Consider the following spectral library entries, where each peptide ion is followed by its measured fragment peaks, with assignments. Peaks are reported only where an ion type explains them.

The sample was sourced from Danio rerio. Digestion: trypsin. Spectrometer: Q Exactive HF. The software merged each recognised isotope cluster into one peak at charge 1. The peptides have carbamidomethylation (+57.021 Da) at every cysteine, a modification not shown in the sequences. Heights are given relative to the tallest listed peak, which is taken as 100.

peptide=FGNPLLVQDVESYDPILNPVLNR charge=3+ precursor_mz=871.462
183.150 : 15 int(PL-CO), 211.145 : 10 int(PL),
223.108 : 3 int(SY-CO), 228.135 : 3 int(VQ),
244.094 : 3 int(QD), 251.104 : 2 int(SY),
289.163 : 3 y2, 319.141 : 4 b3,
324.228 : 8 int(PLL), 343.161 : 5 int(VQD),
366.131 : 3 int(SYD), 402.246 : 5 y3,
423.300 : 2 int(PLLV), 438.270 : 5 int(NPLL),
442.229 : 3 int(VQDV), 472.206 : 3 int(QDVE),
512.251 : 6 b5-NH3, 529.279 : 7 b5,
598.369 : 45 y5, 625.337 : 10 b6-NH3,
642.365 : 14 b6, 666.384 : 3 int(PLLVQD),
712.413 : 48 y6, 724.405 : 10 b7-NH3,
741.436 : 13 b7, 825.497 : 43 y7,
869.494 : 7 b8, 938.591 : 10 y8,
984.516 : 5 b9, 1035.637 : 100 y9,
1083.593 : 3 b10, 1150.664 : 20 y10,
1313.727 : 2 y11, 1400.757 : 2 y12,
1577.760 : 6 b14
Confidence: 0.99

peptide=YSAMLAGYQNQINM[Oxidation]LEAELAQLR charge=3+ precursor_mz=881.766
228.135 : 5 int(IN), 233.093 : 11 b2-H2O,
243.109 : 9 int(QN), 251.105 : 3 b2,
262.085 : 7 int(NM[Oxidation]), 288.202 : 10 y2,
290.115 : 5 int(SAM), 304.130 : 19 b3-H2O,
314.171 : 3 int(LEA), 316.168 : 6 int(AML),
322.139 : 19 b3, 403.201 : 4 int(SAML),
416.261 : 20 y3, 420.186 : 3 int(AGYQ),
453.182 : 7 b4, 487.299 : 31 y4,
600.384 : 35 y5, 637.305 : 6 b6,
676.324 : 4 b7-H2O, 729.431 : 31 y6,
800.465 : 77 y7, 911.489 : 4 y8-H2O,
929.504 : 100 y8, 1042.593 : 64 y9,
1189.616 : 12 y10, 1227.567 : 5 b11,
1303.687 : 22 y11, 1340.647 : 4 b12,
1352.755 : 4 y12-CH4SO, 1416.748 : 9 y12
Confidence: 0.99

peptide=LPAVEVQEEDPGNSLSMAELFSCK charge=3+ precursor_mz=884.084
307.143 : 11 y2, 394.176 : 31 y3,
510.296 : 14 b5, 541.244 : 31 y4,
609.360 : 20 b6, 654.327 : 21 y5,
737.422 : 19 b7, 783.375 : 23 y6,
854.405 : 40 y7, 985.445 : 31 y8,
995.504 : 12 b9, 1072.481 : 100 y9,
1110.532 : 92 b10, 1185.568 : 24 y10,
1272.594 : 14 y11, 1465.685 : 25 b14,
1540.715 : 13 y14
Confidence: 0.99